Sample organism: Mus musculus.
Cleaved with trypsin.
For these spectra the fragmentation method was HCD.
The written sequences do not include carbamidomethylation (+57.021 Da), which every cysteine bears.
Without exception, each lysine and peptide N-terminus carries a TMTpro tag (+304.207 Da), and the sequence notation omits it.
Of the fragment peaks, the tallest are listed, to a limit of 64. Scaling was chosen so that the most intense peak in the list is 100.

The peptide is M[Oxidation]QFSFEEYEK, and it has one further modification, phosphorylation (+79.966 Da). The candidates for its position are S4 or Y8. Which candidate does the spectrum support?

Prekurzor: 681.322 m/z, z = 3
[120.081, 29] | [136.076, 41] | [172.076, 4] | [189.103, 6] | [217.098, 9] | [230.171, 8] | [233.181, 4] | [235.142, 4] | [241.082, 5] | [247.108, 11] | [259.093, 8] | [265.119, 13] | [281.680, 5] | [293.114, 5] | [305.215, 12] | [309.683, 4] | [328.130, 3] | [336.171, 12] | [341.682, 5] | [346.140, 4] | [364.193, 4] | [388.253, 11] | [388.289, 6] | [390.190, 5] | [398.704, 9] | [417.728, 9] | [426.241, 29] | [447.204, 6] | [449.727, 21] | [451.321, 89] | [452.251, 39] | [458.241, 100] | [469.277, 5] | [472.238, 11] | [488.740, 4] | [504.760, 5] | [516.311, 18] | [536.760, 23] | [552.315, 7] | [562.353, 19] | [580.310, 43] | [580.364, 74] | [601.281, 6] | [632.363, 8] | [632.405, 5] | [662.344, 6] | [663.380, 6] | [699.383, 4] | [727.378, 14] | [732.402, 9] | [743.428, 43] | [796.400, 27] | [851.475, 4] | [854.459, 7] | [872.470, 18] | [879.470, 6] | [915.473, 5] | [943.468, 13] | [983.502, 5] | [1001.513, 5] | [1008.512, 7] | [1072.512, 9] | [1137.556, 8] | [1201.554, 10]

Answer: S4 (M[Oxidation]QFS[Phospho]FEEYEK). Fits S4, not Y8: y3 at 743.428, y4 at 872.470 and y5 at 1001.513.

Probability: 99%
Fragment matches:
imm F	120.081
imm Y	136.076
EE-18 internal	241.082
EE internal	259.093
EY-28 internal	265.119
y2-18^2	281.680
EY internal	293.114
whole tag	305.215
y1	451.321
b1	452.251
b2-64	516.311
a2	552.315
y2-18	562.353
b2	580.310
y2	580.364
b3-64	663.380
a3	699.383
b3	727.378
y3	743.428
b4-98	796.400
y4-18	854.459
y4	872.470
b5-98	943.468
y5-18	983.502
y5	1001.513
b6-98	1072.512
b7-98	1201.554